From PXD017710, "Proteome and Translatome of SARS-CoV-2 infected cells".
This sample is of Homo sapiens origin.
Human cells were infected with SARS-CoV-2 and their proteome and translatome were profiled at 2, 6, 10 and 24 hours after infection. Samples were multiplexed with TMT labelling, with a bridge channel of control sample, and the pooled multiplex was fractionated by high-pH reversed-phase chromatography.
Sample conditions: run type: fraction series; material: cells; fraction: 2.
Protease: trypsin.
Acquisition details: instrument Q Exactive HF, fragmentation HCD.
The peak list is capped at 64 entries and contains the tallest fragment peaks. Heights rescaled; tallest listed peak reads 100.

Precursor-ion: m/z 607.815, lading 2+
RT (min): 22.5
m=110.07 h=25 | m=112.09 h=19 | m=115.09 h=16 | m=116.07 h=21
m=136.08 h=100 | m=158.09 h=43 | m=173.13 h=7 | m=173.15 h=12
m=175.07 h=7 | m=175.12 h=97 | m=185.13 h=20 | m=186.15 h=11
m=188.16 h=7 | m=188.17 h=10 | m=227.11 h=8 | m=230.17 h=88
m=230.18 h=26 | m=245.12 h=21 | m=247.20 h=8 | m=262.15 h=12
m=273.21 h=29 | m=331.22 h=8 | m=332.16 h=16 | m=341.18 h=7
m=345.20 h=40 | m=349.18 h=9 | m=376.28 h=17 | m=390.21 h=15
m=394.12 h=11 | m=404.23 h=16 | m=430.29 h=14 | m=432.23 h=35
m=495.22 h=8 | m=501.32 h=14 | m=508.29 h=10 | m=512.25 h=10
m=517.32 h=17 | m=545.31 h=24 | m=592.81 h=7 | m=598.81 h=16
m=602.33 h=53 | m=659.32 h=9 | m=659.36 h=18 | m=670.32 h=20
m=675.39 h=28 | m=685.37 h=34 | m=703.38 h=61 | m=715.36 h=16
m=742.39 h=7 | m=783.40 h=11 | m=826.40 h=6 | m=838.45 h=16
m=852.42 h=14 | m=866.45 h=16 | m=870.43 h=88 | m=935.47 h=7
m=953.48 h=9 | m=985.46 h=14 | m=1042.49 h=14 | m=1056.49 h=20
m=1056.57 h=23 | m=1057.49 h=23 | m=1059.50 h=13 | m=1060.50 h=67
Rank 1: [+229.1629]-DSLGTYSSR (99%)
Chemical formula: C48[13C]4H84N13[15N]O19 | Calculated mass: 1213.6142 Da | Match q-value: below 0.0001 | Protein: 182 kDa tankyrase-1-binding protein (TNKS1BP1, Q9C0C2)
Annotated peaks: 175.12 = y1; 262.15 = y2; 349.18 = y3; 512.25 = y4; 670.32 = y6; 783.40 = y7; 870.43 = y8; 345.20 = b1; 432.23 = b2; 545.31 = b3; 602.33 = b4; 703.38 = b5; 866.45 = b6; 953.48 = b7; 158.09 = y1-NH3; 245.12 = y2-NH3; 332.16 = y3-NH3; 495.22 = y4-NH3; 852.42 = y8-H2O; 685.37 = b5-H2O; 935.47 = b7-H2O; 404.23 = a2; 517.32 = a3; 675.39 = a5; 838.45 = a6; 598.81 = precursor-H2O^2; 175.07 = internal SS; 112.09 = immonium R-NH3; 136.08 = immonium Y; 230.17 = tag ion